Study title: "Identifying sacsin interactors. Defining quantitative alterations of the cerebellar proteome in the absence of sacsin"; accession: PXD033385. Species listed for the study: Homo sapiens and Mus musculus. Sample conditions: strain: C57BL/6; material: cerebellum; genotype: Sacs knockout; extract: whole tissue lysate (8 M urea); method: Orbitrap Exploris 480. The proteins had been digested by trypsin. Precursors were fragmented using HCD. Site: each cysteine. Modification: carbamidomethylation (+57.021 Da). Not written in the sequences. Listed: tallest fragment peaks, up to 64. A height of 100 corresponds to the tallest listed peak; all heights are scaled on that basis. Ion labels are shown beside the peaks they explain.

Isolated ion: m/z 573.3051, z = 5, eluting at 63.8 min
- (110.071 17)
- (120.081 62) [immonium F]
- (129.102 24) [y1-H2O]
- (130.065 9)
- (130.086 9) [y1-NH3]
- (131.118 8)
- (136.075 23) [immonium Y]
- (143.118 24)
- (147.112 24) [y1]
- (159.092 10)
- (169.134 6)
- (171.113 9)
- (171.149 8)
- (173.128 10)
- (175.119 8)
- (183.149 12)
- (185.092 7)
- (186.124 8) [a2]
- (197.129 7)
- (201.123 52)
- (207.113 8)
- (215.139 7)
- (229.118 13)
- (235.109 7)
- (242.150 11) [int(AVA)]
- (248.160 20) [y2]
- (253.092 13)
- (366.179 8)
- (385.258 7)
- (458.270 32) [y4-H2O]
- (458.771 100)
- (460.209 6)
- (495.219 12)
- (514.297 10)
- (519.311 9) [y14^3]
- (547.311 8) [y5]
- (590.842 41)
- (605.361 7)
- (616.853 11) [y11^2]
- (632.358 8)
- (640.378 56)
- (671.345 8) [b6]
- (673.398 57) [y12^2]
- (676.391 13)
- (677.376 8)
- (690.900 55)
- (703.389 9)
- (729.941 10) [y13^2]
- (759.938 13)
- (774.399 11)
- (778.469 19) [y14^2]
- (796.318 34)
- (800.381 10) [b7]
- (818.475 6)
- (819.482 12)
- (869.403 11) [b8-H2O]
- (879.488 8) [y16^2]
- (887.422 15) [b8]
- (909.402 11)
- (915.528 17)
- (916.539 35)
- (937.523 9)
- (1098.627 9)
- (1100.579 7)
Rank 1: NVREATESFASDPILYRPVAVALDTK
How sure: probable, 90%
Theoretical neutral mass: 2861.4923 Da | Precursor error: -1.1 ppm | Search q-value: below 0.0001 | Protein: Pyruvate kinase PKM (Pkm, P52480) | Residues: 90-115 | Species: Mus musculus